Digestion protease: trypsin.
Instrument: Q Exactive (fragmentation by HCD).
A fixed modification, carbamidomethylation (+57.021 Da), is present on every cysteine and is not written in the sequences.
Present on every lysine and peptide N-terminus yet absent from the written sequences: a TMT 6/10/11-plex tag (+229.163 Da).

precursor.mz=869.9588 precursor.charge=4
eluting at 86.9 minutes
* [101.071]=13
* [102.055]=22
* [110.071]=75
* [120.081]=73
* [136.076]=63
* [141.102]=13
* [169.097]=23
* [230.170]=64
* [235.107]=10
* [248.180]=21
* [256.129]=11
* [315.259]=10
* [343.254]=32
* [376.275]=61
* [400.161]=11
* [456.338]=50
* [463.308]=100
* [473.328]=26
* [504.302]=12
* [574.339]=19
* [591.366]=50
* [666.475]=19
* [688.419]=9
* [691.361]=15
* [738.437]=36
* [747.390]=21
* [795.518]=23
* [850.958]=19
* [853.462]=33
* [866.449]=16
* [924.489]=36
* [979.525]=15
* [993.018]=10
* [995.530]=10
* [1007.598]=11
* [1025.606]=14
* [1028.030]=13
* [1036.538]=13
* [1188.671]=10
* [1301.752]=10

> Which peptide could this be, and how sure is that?
LLPLEETYLFHDFHSPALEAADFQSK (99%)

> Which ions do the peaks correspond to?
376.275,y1
463.308,y2
591.366,y3
738.437,y4
853.462,y5
995.530,y7
343.254,b1
456.338,b2
666.475,b4
795.518,b5
1025.606,b7
1188.671,b8
1301.752,b9
850.958,b12^2+
993.018,b14^2+
1036.538,b15^2+
691.361,b15^3+
747.390,b17^3+
574.339,y3-NH3
1007.598,b7-H2O
315.259,a1
141.102,int(PA-CO)
169.097,int(PA)
256.129,int(SPA)
400.161,int(FHD)
101.071,Q immonium
102.055,E immonium
110.071,H immonium
120.081,F immonium
136.076,Y immonium
230.170,cleaved tag